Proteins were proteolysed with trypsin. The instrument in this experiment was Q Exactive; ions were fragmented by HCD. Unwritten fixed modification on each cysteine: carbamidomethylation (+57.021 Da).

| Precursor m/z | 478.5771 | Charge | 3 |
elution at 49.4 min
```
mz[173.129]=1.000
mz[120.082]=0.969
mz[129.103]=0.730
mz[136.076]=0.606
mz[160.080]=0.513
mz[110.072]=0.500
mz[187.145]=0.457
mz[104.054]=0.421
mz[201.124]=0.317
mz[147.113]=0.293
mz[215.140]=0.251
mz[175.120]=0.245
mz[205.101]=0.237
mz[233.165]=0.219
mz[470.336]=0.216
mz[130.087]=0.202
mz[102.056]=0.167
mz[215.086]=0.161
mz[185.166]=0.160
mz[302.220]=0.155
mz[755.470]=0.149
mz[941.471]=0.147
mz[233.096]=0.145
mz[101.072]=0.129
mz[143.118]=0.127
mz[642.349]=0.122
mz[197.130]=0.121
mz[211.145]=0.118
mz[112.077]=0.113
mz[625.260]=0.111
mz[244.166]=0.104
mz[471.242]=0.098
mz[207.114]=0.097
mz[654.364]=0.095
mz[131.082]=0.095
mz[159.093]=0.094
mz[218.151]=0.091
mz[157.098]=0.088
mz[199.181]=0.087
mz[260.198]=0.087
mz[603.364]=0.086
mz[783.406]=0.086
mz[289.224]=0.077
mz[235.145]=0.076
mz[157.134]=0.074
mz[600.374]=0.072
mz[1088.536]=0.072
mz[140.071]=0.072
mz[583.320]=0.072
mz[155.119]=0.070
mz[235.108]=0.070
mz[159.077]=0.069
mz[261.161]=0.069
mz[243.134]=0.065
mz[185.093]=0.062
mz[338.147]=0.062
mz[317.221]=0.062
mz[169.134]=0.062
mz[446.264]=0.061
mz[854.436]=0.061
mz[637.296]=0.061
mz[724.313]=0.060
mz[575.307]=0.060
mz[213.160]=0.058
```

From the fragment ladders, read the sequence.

The neutral mass of the precursor (m/z 478.5771, 3+) is 1432.709 Da.

From the C-terminus, the y series, with water plus one proton (19.018) as its origin:
y1 147.113: +128.095 = K
y2 218.151: +71.038 = A
y3 317.221: +99.070 = V
y4 446.264: +129.043 = E
y5 583.320: +137.056 = H
y6 654.364: +71.044 = A
y7 783.406: +129.042 = E
y8 854.436: +71.030 = A
y9 941.471: +87.035 = S
y10 1088.536: +147.065 = F
Step from the last y ion to MH+: 345.18 = a gap that this step does not resolve

Together the steps give [gap 345.18]FSAEAHEVAK, with each open stretch written as its mass.

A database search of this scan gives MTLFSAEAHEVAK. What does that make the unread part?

Gap 345.18 -> MTL (345.172)
Calculated mass 1432.702 Da; observed 1432.709 Da.

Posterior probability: 99%
Assignments: 147.11 y1 | 218.15 y2 | 317.22 y3 | 446.26 y4 | 583.32 y5 | 654.36 y6 | 783.41 y7 | 854.44 y8 | 941.47 y9 | 471.24 y9 2+ | 1088.54 y10 | 233.10 b2 | 129.10 y1-H2O | 130.09 y1-NH3 | 201.12 y2-NH3 | 215.09 b2-H2O | 205.10 a2 | 338.15 int. EAH | 102.06 imm. E | 104.05 imm. M | 110.07 imm. H | 120.08 imm. F